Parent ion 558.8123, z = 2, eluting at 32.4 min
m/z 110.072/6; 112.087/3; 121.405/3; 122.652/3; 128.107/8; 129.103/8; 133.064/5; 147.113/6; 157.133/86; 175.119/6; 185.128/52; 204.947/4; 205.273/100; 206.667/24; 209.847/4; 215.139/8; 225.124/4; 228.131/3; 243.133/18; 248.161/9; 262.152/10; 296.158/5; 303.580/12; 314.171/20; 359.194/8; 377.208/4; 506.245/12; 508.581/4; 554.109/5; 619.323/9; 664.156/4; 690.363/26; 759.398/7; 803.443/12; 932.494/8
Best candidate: ALEIALEETK - 0.99
Elemental formula: C49H85N11O18; Calculated monoisotopic mass: 1115.6074 Da; Intensity explained: 58%; Backbone bonds with an ion: 8 of 9; From protein: Proline dipeptidase (PF0747, Q8U2T3); Position in protein: 258-267; Protein's organism: Pyrococcus furiosus; Observed mass: 1115.610 Da
Annotated peaks:
m/z 147.113: y1 +K
m/z 248.161: y2 +T
m/z 377.208: y3 +E
m/z 506.245: y4 +E
m/z 619.323: y5 +L
m/z 690.363: y6 +A
m/z 803.443: y7 +I
m/z 932.494: y8 +E
m/z 185.128: b2 +AL
m/z 314.171: b3 +E
m/z 129.103: y1-18
m/z 359.194: y3-18
m/z 296.158: b3-18
m/z 157.133: a2
m/z 215.139: int(LE-28)
m/z 225.124: int(LE-18)
m/z 243.133: int(LE)

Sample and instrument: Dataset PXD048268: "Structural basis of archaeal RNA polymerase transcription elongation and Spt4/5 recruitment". The sample material stems from Pyrococcus furiosus. Sample conditions: strain: HisOnly; material: His-tag affinity eluate from cell lysate; genotype: plasmid expressing 6xHis-tag only; treatment: pulldown bait: His-tag only (control); time: 12 hours growth; medium: half-strength SME with yeast extract, peptone, pyruvate; setting: 95 °C, anaerobic. The sample was digested using trypsin. Instrument used: Q Exactive HF.